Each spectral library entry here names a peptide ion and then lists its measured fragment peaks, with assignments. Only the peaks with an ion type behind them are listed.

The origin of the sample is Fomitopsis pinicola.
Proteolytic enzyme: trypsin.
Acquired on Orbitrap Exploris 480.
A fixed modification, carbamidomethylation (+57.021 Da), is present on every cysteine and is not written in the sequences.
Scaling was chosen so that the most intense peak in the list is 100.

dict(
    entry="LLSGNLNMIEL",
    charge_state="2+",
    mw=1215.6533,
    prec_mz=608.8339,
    peaks=[(132.102, 54, "y1"), (199.181, 24, "a2"), (201.123, 3, "internal LS"), (218.096, 2, "internal NM-CO"), (227.174, 13, "b2"), (228.135, 5, "internal NL"), (243.134, 100, "y2-H2O"), (246.090, 6, "internal NM"), (259.104, 4, "internal SGN"), (261.145, 8, "y2"), (359.174, 10, "internal LNM"), (372.188, 9, "internal LSGN"), (467.264, 4, "b5-H2O"), (468.246, 7, "b5-NH3"), (485.271, 10, "b5"), (598.355, 8, "b6"), (684.399, 3, "a7"), (712.396, 17, "b7"), (826.417, 12, "b8-NH3"), (843.442, 19, "b8")]
)
Posterior probability: 99%

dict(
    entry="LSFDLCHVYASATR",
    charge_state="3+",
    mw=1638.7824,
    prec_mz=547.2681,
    peaks=[(120.081, 100, "imm F"), (136.076, 37, "imm Y"), (173.129, 65, "a2"), (175.120, 30, "y1"), (201.124, 62, "b2"), (505.274, 30, "y5"), (532.756, 26, "y9++"), (668.333, 85, "y6"), (754.856, 23, "y13-H2O++"), (763.863, 30, "y13++"), (767.407, 63, "y7"), (904.463, 76, "y8"), (1064.487, 42, "y9")]
)
Posterior probability: 99%

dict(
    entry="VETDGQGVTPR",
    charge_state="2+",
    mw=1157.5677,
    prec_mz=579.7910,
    peaks=[(175.119, 16, "y1"), (201.123, 80, "a2"), (217.082, 9, "internal TD"), (229.118, 66, "b2"), (255.144, 8, "y2-NH3"), (272.171, 28, "y2"), (329.190, 10, "y6++"), (342.178, 5, "internal GQGV"), (373.218, 29, "y3"), (427.182, 6, "b4-H2O"), (472.285, 7, "y4"), (529.309, 45, "y5"), (657.368, 15, "y6"), (714.391, 63, "y7"), (829.414, 34, "y8"), (912.462, 7, "y9-H2O"), (930.462, 100, "y9"), (1041.480, 7, "y10-H2O"), (1059.501, 17, "y10")]
)
Posterior probability: 99%